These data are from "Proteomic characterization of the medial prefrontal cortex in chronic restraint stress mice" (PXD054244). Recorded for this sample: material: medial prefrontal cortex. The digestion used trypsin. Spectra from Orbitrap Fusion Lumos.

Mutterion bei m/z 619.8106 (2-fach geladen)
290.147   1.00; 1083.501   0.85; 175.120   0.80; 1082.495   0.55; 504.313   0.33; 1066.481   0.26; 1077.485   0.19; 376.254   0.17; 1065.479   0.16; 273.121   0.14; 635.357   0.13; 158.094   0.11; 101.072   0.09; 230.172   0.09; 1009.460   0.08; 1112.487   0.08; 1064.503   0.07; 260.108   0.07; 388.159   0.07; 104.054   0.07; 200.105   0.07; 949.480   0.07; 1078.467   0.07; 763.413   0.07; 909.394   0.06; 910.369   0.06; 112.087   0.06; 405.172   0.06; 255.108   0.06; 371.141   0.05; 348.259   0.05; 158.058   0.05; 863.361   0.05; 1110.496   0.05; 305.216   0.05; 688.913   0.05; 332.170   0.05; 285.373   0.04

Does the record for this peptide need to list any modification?
Modified: yes (a TMTpro tag on the N-terminus).

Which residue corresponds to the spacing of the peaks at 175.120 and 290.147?
That is a gap of 115.027, so it matches aspartate (D) (residue mass 115.027).

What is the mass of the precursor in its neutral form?
M = (m/z − 1.00728) × 2 = 1237.607 Da.

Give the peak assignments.
- y1 +R, 175.120
- y2 +D, 290.147
- y3 +D, 405.172
- b1 +(+304.21)-A, 376.254
- b2 +Q, 504.313
- b3 +M, 635.357
- b4 +Q, 763.413
- b6 +AD, 949.480
- b7 +D, 1064.503
- y1-NH3, 158.094
- y2-NH3, 273.121
- a1, 348.259
- internal QA, 200.105
- internal QM, 260.108
- imm Q, 101.072
- imm M, 104.054
- imm R-NH3, 112.087
- intact tag, 305.216

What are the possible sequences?
(+304.21)-AQMQADDR 0.99

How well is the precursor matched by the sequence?
m/z (calc) = 619.8096; error = +1.7 ppm.

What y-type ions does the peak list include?
y1, y2 and y3.

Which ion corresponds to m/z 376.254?
The signal at m/z 376.254 corresponds to b1, namely the first residue (A), charge 1+.